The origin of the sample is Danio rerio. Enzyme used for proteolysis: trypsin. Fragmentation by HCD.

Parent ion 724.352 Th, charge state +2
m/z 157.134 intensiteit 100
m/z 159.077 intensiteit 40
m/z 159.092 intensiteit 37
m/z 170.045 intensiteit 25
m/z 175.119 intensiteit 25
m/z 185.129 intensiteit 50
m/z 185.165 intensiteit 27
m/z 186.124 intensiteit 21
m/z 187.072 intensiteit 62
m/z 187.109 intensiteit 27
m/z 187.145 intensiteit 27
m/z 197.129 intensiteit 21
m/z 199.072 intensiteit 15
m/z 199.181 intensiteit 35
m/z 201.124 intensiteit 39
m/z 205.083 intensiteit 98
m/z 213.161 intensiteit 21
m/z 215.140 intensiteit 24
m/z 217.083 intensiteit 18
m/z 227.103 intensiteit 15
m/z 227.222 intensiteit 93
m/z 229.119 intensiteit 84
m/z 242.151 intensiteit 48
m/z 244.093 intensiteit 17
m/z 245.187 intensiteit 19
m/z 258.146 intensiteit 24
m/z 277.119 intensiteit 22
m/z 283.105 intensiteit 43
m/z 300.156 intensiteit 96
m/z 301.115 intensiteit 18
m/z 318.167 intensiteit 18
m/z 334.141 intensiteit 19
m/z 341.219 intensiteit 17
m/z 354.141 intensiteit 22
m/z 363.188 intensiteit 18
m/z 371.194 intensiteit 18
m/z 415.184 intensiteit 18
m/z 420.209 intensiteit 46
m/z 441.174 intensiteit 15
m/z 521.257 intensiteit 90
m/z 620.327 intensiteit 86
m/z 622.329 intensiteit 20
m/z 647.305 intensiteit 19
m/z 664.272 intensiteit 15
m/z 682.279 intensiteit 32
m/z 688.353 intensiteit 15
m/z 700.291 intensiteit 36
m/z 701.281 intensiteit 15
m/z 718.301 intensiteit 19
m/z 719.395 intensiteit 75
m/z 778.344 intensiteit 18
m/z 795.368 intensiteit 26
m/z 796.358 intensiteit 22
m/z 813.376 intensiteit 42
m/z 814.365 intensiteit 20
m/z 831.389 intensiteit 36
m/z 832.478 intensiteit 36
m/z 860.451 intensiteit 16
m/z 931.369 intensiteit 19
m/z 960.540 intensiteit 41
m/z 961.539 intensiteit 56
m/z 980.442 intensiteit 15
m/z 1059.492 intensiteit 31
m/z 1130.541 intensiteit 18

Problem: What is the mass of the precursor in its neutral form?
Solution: Computed: 1446.689 Da. Method: (m/z − 1.00728) × 2.

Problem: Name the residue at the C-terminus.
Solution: Alanine, written A.

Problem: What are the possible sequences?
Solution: EGNASGTTLLDALDA - 0.99

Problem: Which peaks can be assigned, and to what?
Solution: 205.083 y2 | 318.167 y3 | 187.072 b2 | 301.115 b3 | 718.301 b8 | 831.389 b9 | 1059.492 b11 | 1130.541 b12 | 300.156 y3-H2O | 371.194 y4-H2O | 283.105 b3-H2O | 354.141 b4-H2O | 441.174 b5-H2O | 700.291 b8-H2O | 701.281 b8-NH3 | 813.376 b9-H2O | 814.365 b9-NH3 | 159.077 a2 | 415.184 internal DALD

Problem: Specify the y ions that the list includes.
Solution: y2 and y3.

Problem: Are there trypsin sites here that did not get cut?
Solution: It has none.

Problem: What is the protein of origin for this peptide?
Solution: Elongation factor 1-alpha (eef1a, Q92005), residues 220 to 234.